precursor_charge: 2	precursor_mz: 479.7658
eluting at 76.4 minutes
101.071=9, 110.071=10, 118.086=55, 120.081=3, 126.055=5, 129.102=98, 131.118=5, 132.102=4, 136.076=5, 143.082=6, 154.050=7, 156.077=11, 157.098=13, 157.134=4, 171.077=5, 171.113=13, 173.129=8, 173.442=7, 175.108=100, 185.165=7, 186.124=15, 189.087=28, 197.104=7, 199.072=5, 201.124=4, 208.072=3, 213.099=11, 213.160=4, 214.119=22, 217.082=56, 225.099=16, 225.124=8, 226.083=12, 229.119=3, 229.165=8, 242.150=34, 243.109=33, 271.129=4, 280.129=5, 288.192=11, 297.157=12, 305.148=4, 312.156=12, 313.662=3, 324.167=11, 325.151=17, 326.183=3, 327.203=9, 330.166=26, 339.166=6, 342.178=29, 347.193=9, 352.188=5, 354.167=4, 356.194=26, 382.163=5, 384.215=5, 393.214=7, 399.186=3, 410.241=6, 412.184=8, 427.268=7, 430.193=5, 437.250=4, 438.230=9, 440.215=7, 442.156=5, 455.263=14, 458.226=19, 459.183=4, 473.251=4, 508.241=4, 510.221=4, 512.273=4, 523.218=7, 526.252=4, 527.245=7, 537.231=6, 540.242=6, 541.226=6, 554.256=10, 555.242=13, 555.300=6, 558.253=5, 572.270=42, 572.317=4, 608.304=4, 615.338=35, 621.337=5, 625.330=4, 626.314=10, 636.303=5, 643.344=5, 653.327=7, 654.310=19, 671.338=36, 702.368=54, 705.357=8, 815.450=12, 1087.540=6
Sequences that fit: {"SEIQNVLGV": 0.99}
Taxon: Homo sapiens
Neutral mass: 957.517 Da
Residues whose order the peaks leave open: S1-E2
Identified fragments: y2 (175.108), b2 (217.082), y1 (118.086), b5 (572.270), b6 (671.338), int(QNV) (342.178), a2 (189.087), b3 (330.166), int(IQN) (356.194), b6-NH3 (654.310), b4 (458.226), int(IQNV) (455.263), b5-NH3 (555.242), y2-H2O (157.098), b3-H2O (312.156), y3 (288.192), b5-H2O (554.256), int(NVL) (327.203), immonium Q (101.071), b6-H2O (653.327), b4-H2O (440.215), b2-H2O (199.072), a6 (643.344)

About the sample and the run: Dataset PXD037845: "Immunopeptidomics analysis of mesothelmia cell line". This sample is of Homo sapiens origin. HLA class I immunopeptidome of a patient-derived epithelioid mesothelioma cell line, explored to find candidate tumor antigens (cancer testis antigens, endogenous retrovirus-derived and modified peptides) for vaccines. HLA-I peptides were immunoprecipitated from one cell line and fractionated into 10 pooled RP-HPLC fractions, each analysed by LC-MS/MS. The analysis was done without digesting the sample with a protease. Data acquired on Orbitrap Fusion.